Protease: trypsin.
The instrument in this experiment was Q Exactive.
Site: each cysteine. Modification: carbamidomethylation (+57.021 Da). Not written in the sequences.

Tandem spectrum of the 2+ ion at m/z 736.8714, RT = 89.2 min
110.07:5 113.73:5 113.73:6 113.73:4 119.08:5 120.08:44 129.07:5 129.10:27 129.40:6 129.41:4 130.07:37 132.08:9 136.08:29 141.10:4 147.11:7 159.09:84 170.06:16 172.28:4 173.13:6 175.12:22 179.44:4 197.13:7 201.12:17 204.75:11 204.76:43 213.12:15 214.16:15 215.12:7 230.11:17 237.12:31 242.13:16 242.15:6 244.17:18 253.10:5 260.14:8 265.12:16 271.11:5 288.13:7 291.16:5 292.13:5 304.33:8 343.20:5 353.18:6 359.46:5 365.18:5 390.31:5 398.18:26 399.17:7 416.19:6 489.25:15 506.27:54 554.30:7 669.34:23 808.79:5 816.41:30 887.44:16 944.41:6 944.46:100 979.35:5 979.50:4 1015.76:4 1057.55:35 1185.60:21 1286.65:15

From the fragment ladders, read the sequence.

The 2+ precursor ion, m/z 736.8714, has neutral mass 1471.728 Da.

Series: y; read from: C-terminus; start: water plus a proton (19.018):
y1 175.12: +156.10 = R
y? 506.27: +331.15 = a stretch that the mass alone does not identify
y? 669.34: +163.07 = Y
y? 816.41: +147.07 = F
y? 887.44: +71.03 = A
y? 944.46: +57.02 = G
y? 1057.55: +113.09 = L/I
y? 1185.60: +128.05 = Q
y? 1286.65: +101.05 = T
From: last y ion; to: whole peptide (MH+); difference: 186.09 = W

b ladder from the N-terminus, baseline proton = 1.007:
b2 288.13: +287.12 = possibly M + R, or T + W
b3 416.19: +128.06 = Q

These singly charged ions give only part of the sequence: WTQLGAFY<331.15>R. Read L as L or I.

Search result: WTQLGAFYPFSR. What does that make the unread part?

Gap 331.15 -> PFS (331.153)
The peptide's calculated mass is 1471.725 Da.

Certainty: 99%
Assignments: 175.12: y1 | 506.27: y4 | 669.34: y5 | 816.41: y6 | 887.44: y7 | 944.46: y8 | 1057.55: y9 | 1185.60: y10 | 1286.65: y11 | 288.13: b2 | 416.19: b3 | 489.25: y4-NH3 | 398.18: b3-H2O | 399.17: b3-NH3 | 260.14: a2 | 129.07: int GA | 214.16: int QL-CO | 230.11: int TQ | 242.15: int QL | 343.20: int TQL | 120.08: imm. F | 136.08: imm. Y | 159.09: imm. W